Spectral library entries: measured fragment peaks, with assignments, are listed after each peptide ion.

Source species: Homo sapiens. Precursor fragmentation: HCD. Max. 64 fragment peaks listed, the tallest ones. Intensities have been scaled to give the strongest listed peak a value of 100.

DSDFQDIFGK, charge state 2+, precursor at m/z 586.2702
110.072(14)
115.051(7)
120.081(85) imm F
129.103(53) y1-18
130.051(20)
130.065(9)
130.087(15) y1-17
136.076(18)
139.051(7)
147.113(28) y1
157.061(14)
159.092(16)
173.129(6)
175.072(71) a2
175.119(15)
185.056(49) b2-18
185.165(12)
186.124(13) y2-18
199.181(6)
201.124(15) int. DI-28
203.067(40) b2
204.135(68) y2
213.160(7)
215.139(5)
219.117(6)
228.099(10)
229.120(9) int. DI
235.108(28) int. DF-28
244.094(19) int. QD
263.103(9) int. DF
276.135(12) int. FQ
282.073(6)
287.134(6)
296.151(9)
300.083(59) b3-18
318.094(42) b3
324.146(19)
338.183(14)
351.204(100) y3
357.178(12) int. QDI
391.162(21) int. DFQ
425.263(6)
437.168(7) a4
464.288(28) y4
465.160(8) b4
469.243(10)
476.249(7)
504.244(8) int. FQDI
506.190(17) int. DFQD
528.329(7)
540.293(7)
579.316(58) y5
619.275(6)
668.351(10)
689.366(14) y6-18
690.350(41) y6-17
707.374(51) y6
757.402(8)
758.395(6)
773.382(6)
781.432(6)
854.444(52) y7
856.464(8)
969.471(43) y8
Probability: 99%

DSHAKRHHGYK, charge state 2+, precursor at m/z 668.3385
110.072(28) imm H
129.103(12) y1-18
147.113(13) y1
167.056(25)
168.056(3)
195.087(5) int. HG
209.104(3) int. HA
225.044(16)
225.099(5) int. SH
239.095(26)
275.124(5) int. HH
285.010(14)
299.062(11)
303.022(9)
304.104(5)
310.116(3)
310.180(3) y2
322.115(15) b3-18
323.107(3)
324.985(3)
340.125(23) b3
341.017(6)
342.997(4)
355.071(11)
359.029(100)
361.025(18)
367.196(24) y3
376.164(3)
411.164(5) b4
418.997(9)
420.996(3)
447.231(3)
447.346(4)
471.242(10)
485.243(10) b8(2+)
498.779(4) y8(2+)
504.257(17) y4
513.753(10) b9(2+)
522.756(5)
537.773(5)
546.782(4)
558.800(4) y9-17(2+)
567.309(6) y9(2+)
572.273(4)
581.287(12)
595.289(14) b10(2+)
601.822(5) y10-18(2+)
604.291(14)
610.824(18) y10(2+)
641.320(5) y5
659.337(4) parent-18(2+)
659.829(13) parent-17(2+)
660.327(13) parent-17(2+) 13C
695.367(3) b6
781.375(4)
797.419(19) y6
805.435(4)
832.420(6) b7
833.410(4)
868.456(4)
925.510(15) y7
941.489(4) a8
969.480(12) b8
996.545(20) y8
Probability: 99%

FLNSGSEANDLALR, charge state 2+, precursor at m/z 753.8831
120.081(64) imm F
130.050(2)
136.076(1)
147.077(10)
157.062(3)
173.129(4)
174.088(12) int. NS-28
175.120(16) y1
184.073(3) int. NS-18
186.896(1)
201.124(2)
202.083(22) int. NS
214.084(1)
228.136(4) int. LN
233.166(100) a2
241.094(3) int. NSG-18
259.106(2) int. NSG
261.160(48) b2
288.204(11) y2
292.127(2)
294.951(3)
295.012(2)
297.158(2) int. LNS-18
301.115(2) int. AND
311.097(2)
313.025(2)
315.169(3) int. LNS
343.166(2)
346.137(4) int. NSGS
359.241(18) y3
375.204(18) b3
403.888(2)
406.177(2)
444.226(2) b4-18
457.170(2)
462.237(7) b4
466.952(2)
472.324(27) y4
481.988(2)
496.594(2)
514.263(2) y10-18(2+)
587.353(14) y5
597.284(3)
606.292(2) b6
614.804(3) y12-18(2+)
615.300(10) y12-17(2+)
623.810(7) y12(2+)
685.833(2)
701.398(23) y6
736.373(3)
736.864(2)
745.369(3) parent-17(2+)
772.435(48) y7
884.467(3)
901.477(31) y8
988.513(38) y9
1045.534(65) y10
1114.542(4) y11-18
1132.564(54) y11
1228.599(8) y12-18
1229.603(13)
1230.586(9)
1235.591(2)
1246.608(64) y12
Probability: 99%